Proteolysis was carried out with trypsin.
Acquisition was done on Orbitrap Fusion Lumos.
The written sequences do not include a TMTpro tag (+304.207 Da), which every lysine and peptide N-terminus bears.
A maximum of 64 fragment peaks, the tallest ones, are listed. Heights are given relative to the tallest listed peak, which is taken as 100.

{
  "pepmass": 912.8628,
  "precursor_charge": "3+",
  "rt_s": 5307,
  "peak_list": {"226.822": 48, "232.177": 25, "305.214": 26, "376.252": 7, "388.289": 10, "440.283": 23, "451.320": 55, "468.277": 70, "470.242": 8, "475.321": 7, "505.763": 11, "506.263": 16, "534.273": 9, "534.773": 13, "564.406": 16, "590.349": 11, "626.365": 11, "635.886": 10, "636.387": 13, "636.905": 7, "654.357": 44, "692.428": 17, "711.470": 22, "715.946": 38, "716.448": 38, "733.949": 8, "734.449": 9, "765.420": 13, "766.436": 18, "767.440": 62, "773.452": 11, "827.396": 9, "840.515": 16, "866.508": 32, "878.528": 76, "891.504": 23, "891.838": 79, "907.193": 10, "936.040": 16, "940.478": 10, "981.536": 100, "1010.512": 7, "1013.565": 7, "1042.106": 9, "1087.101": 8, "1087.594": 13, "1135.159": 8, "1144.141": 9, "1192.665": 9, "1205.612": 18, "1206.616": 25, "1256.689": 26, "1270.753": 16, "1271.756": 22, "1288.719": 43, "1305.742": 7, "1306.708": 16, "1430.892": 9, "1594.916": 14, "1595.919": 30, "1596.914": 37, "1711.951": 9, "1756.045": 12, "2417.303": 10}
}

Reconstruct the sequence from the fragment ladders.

Taking the precursor at m/z 912.8628 with its charge of 3+, we get a neutral mass of 2735.567 Da.

y series, reading in from the C-terminus, initial value water plus a proton (19.018):
y1 451.320: +432.302 = K(+304.21)
y2 564.406: +113.086 = L/I
y3 711.470: +147.064 = F
y4 840.515: +129.045 = E
y ion 1430.892: +590.377 = unidentified residues
y ion 1756.045: +325.153 = unidentified residues
Intact peptide (MH+) less the final y ion: 980.53 = unidentified residues

b series, N-terminal residue first, counted from a proton (1.007):
b1 468.277: +467.270 = Y with the terminal +304.21
b2 654.357: +186.080 = W
b3 767.440: +113.083 = L/I
b4 866.508: +99.068 = V
b5 981.536: +115.028 = D
b ion 1306.708: +325.172 = unidentified residues

Together the steps give YWLVD<325.172><590.377>EFLK, with each open stretch written as its mass. L = Leu or Ile.

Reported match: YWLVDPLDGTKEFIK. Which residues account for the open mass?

- PLD: calculated 325.164, observed 325.172
- GTK[TMTpro]: calculated 590.371, observed 590.377
The peptide's calculated mass is 2735.572 Da.

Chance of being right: 0.99
Interpreted peaks:
  305.214 cleaved tag
  440.283 a1
  451.320 y1
  468.277 b1
  564.406 y2
  626.365 a2
  636.905 y5 2+
  654.357 b2
  711.470 y3
  715.946 y7 2+
  716.448 y7 2+ isotope
  767.440 b3
  773.452 y8 2+
  840.515 y4
  866.508 b4
  878.528 y10 2+
  907.193 precursor-NH3 3+
  936.040 y11 2+
  981.536 b5
  1013.565 b12 2+
  1042.106 y13 2+
  1087.101 b13 2+
  1087.594 b13 2+ isotope
  1135.159 y14 2+
  1306.708 b8
  1430.892 y7
  1756.045 y10